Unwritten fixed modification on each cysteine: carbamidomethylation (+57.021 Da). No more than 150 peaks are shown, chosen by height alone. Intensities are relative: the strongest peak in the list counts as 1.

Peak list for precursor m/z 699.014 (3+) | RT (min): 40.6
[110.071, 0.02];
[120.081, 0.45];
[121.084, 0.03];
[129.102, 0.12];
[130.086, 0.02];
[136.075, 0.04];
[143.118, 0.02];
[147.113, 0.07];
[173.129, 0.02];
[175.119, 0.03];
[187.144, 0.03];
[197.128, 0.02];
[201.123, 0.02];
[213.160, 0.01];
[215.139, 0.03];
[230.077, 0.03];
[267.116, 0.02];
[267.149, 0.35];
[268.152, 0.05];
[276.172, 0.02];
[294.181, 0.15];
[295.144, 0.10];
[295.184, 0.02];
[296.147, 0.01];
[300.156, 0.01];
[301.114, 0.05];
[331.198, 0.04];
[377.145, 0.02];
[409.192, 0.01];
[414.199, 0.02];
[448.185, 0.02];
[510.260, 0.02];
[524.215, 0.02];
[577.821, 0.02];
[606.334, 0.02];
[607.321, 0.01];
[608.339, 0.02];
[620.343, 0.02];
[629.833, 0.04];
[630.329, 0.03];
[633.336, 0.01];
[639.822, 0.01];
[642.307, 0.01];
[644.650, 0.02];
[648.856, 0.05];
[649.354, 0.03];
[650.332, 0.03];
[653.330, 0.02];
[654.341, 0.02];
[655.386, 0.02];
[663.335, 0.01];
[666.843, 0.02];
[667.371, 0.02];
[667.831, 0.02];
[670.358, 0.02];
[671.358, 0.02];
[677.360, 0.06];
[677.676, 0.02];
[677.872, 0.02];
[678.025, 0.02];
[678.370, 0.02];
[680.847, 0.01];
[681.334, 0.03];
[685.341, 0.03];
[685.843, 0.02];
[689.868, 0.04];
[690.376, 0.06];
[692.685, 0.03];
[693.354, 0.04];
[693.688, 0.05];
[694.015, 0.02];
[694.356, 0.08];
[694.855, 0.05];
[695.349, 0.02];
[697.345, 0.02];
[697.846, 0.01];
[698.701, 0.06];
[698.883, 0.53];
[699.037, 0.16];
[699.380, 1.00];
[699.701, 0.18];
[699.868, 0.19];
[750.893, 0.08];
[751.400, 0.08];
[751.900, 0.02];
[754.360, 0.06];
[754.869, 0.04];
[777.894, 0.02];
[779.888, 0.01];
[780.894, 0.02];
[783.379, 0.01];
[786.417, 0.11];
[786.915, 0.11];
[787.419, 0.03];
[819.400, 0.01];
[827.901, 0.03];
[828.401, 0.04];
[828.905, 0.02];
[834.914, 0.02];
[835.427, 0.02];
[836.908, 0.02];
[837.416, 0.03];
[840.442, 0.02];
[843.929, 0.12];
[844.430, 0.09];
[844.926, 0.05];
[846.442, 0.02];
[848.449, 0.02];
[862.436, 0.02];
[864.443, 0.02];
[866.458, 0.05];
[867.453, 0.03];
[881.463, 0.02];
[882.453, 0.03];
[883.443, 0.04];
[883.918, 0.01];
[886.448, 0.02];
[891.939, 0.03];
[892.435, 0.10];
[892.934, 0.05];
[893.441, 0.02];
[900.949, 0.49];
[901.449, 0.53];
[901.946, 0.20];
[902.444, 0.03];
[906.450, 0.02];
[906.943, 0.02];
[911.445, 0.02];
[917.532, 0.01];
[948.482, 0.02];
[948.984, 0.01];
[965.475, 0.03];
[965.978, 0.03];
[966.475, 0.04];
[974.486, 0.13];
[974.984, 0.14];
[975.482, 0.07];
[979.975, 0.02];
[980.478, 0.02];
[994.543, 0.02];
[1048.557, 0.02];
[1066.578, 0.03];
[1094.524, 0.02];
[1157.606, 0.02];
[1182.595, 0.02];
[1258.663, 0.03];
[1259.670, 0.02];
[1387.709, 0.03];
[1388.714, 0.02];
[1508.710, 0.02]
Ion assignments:
147.113 y1
294.181 y2
653.330 y5
866.458 y7
994.543 y8
1157.606 y9
1258.663 y10
629.833 y10^2
1387.709 y11
694.356 y11^2
750.893 y12^2
786.417 y13^2
900.949 y15^2
974.486 y16^2
295.144 b2
409.192 b3
524.215 b4
843.929 b14^2
129.102 y1-H2O
130.086 y1-NH3
276.172 y2-H2O
848.449 y7-H2O
685.341 y11-H2O^2
777.894 y13-NH3^2
835.427 y14-NH3^2
891.939 y15-H2O^2
965.475 y16-H2O^2
834.914 b14-H2O^2
892.435 b15-H2O^2
267.149 a2
230.077 int ND
300.156 int DAI
301.114 int NDA
377.145 int FND
414.199 int NDAI
448.185 int FNDA
120.081 Imm-F
136.075 Imm-Y
121.084 Imm-F M+1
268.152 a2 M+1
295.184 y2 M+1
296.147 b2 M+1
630.329 y10^2 M+1
685.843 y11-H2O^2 M+1
694.855 y11^2 M+1
751.400 y12^2 M+1
751.900 y12^2 M+2
786.915 y13^2 M+1
787.419 y13^2 M+2
844.430 b14^2 M+1
844.926 b14^2 M+2
867.453 y7 M+1
892.934 b15-H2O^2 M+1
893.441 b15-H2O^2 M+2
901.449 y15^2 M+1
901.946 y15^2 M+2
902.444 y15^2 M+3
965.978 y16-H2O^2 M+1
966.475 y16-H2O^2 M+2
974.984 y16^2 M+1
975.482 y16^2 M+2
1259.670 y10 M+1
1388.714 y11 M+1
Sequence: FFNDAIETYKGRPFDFK - 0.99
Modifications: none
Chemical formula: C100H139N23O27
Monoisotopic mass: 2094.0211 Da
Matched intensity: 54%
Bond coverage: 14 of 16
Neutral mass: 2094.020 Da

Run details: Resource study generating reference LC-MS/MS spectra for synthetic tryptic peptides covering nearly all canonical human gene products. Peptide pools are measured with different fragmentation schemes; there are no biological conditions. The sample: run type: standard. Fragmentation by HCD. Origin: chemical peptide synthesis.